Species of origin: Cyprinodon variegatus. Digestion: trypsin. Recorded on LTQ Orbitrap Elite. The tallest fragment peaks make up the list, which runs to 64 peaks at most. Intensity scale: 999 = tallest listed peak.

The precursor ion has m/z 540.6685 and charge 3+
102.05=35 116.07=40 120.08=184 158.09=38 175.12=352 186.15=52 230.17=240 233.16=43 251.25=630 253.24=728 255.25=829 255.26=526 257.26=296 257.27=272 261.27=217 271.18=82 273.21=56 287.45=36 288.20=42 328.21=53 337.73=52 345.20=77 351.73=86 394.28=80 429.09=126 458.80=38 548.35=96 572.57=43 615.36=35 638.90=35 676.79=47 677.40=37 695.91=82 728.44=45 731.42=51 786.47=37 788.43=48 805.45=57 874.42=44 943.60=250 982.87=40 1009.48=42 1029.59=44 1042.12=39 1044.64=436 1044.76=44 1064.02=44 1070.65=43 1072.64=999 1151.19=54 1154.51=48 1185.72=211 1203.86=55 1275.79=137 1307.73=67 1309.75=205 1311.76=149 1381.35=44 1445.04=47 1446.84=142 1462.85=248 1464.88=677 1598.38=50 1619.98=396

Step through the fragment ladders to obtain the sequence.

The precursor at m/z 540.6685 with charge 3+ has a neutral mass of 1618.984 Da.

y ions: C-terminus first, starting mass water plus a proton (19.018):
y1 175.12: +156.10 = R
y2 288.20: +113.08 = L/I
y4 548.35: +260.15 = maybe F + L/I; order not shown
y5 677.40: +129.05 = E
y6 805.45: +128.05 = Q
y8 1275.79: +470.34 = maybe K(+229.16) + L/I; order not shown
MH+ exceeds the last y ion by 344.20, corresponding to D with the terminal +229.16

With a proton (1.007) as the starting point, the b ladder from the N-terminus reads:
b1 345.20: +344.19 = D with the terminal +229.16
b 943.60: +598.40 = an unassigned stretch
b 1072.64: +129.04 = E
b 1185.72: +113.08 = L/I
Between the last b ion and the whole peptide (MH+ - H2O): 416.26 = an unassigned stretch

Given the precursor mass, the b ion at 1185.72 and the y ion at 288.20 break bonds that are 147.08 apart: F

Together the steps give [TMT6plex]-D[470.34 Da]QELFLR, with each open stretch written as its mass. Any L could be I.

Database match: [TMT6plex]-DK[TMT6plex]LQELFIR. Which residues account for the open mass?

470.34 Da is K[TMT6plex]L, whose residues add up to 470.342.
Calculated mass 1618.981 Da; observed 1618.984 Da.

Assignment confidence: confident, 99%
Matched peaks: {"175.12": "y1", "288.20": "y2", "548.35": "y4", "677.40": "y5", "805.45": "y6", "1275.79": "y8", "345.20": "b1", "351.73": "b2^2+", "943.60": "b4", "1072.64": "b5", "1185.72": "b6", "158.09": "y1-17", "271.18": "y2-17", "788.43": "y6-17", "1044.64": "a5", "1619.98": "p", "728.44": "internal-K[TMT6plex]LQE", "102.05": "immonium E", "120.08": "immonium F", "230.17": "cleaved tag"}